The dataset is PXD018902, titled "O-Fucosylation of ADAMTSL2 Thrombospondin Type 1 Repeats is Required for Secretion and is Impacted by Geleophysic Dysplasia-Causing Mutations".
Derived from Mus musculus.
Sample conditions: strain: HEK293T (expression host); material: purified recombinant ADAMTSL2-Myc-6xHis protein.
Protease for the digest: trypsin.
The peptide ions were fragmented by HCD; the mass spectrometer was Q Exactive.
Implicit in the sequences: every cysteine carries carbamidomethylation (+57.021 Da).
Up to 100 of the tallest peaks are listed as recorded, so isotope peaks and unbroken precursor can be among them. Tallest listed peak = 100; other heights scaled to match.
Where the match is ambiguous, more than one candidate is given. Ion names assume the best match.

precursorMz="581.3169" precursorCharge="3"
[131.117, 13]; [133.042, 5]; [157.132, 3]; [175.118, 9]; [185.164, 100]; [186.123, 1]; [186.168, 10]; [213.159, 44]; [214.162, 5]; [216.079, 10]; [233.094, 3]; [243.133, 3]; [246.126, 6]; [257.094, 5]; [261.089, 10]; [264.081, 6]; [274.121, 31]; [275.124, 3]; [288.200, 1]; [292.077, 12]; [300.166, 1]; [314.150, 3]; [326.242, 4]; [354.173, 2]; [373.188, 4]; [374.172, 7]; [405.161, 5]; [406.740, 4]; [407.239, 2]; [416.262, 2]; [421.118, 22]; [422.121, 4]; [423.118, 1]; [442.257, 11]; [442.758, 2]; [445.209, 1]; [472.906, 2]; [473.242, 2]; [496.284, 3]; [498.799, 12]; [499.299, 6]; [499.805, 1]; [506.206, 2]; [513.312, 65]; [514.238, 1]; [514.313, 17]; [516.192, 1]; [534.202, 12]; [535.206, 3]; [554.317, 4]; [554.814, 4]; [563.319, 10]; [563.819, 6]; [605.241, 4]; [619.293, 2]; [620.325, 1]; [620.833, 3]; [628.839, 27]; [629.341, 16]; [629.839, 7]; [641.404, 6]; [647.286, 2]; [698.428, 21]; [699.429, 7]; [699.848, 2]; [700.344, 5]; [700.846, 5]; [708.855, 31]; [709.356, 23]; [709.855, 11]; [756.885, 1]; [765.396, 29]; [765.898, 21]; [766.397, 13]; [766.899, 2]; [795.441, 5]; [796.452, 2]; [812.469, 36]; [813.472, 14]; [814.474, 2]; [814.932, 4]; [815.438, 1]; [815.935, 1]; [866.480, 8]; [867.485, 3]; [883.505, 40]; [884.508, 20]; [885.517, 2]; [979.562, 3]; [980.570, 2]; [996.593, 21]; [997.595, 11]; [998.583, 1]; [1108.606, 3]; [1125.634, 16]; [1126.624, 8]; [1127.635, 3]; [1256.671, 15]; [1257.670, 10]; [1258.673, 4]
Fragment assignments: 175.118 -> y_1, 288.200 -> y_2, 416.262 -> y_3, 513.312 -> y_4, 641.404 -> y_5, 698.428 -> y_6, 812.469 -> y_7, 406.740 -> y_7^2, 883.505 -> y_8, 442.257 -> y_8^2, 996.593 -> y_9, 498.799 -> y_9^2, 1125.634 -> y_10, 563.319 -> y_10^2, 1256.671 -> y_11, 628.839 -> y_11^2, 708.855 -> y_12^2, 472.906 -> y_12^3, 765.396 -> y_13^2, 814.932 -> y_14^2, 213.159 -> b_2, 326.242 -> b_3, 496.284 -> y_4-NH3, 795.441 -> y_7-NH3, 866.480 -> y_8-NH3, 979.562 -> y_9-NH3, 1108.606 -> y_10-NH3, 554.317 -> y_10-H2O^2, 620.325 -> y_11-NH3^2, 699.848 -> y_12-H2O^2, 700.344 -> y_12-NH3^2, 756.885 -> y_13-NH3^2, 185.164 -> a_2, 186.123 -> GK internal, 233.094 -> ME-CO internal, 243.133 -> EL internal, 246.126 -> LC-CO internal, 261.089 -> ME internal, 264.081 -> CM-CO internal, 274.121 -> LC internal, 292.077 -> CM internal, 300.166 -> NGK internal, 373.188 -> VLC internal, 374.172 -> MEL internal, 405.161 -> LCM internal, 421.118 -> CME internal, 445.209 -> MELA internal, 534.202 -> LCME internal, 133.042 -> Imm-C(cam), 186.168 -> a_2+i, 214.162 -> b_2+i, 275.124 -> LC internal+i, 407.239 -> y_7^2+i, 422.121 -> CME internal+i, 442.758 -> y_8^2+i, 473.242 -> y_12^3+i, 499.299 -> y_9^2+i, 499.805 -> y_9^2+2i, 514.313 -> y_4+i, 535.206 -> LCME internal+i, 554.814 -> y_10-H2O^2+i, 563.819 -> y_10^2+i, 629.341 -> y_11^2+i, 629.839 -> y_11^2+2i, 699.429 -> y_6+i, 700.846 -> y_12-NH3^2+i, 709.356 -> y_12^2+i, 709.855 -> y_12^2+2i, 765.898 -> y_13^2+i, 766.397 -> y_13^2+2i, 766.899 -> y_13^2+3i, 796.452 -> y_7-NH3+i, 813.472 -> y_7+i, 814.474 -> y_7+2i, 815.438 -> y_14^2+i, 815.935 -> y_14^2+2i, 867.485 -> y_8-NH3+i, 884.508 -> y_8+i, 885.517 -> y_8+2i, 980.570 -> y_9-NH3+i, 997.595 -> y_9+i, 1257.670 -> y_11+i, 1258.673 -> y_11+2i
Peptide: LVLCMELANGKPQIR, probability 0.99
Modified residues: only the fixed ones
Explained intensity: 94%
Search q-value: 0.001
Protein match: ADAMTS-like protein 2 (Adamtsl2, Q7TSK7)
Position in protein: 824-838
Neutral mass: 1740.929 Da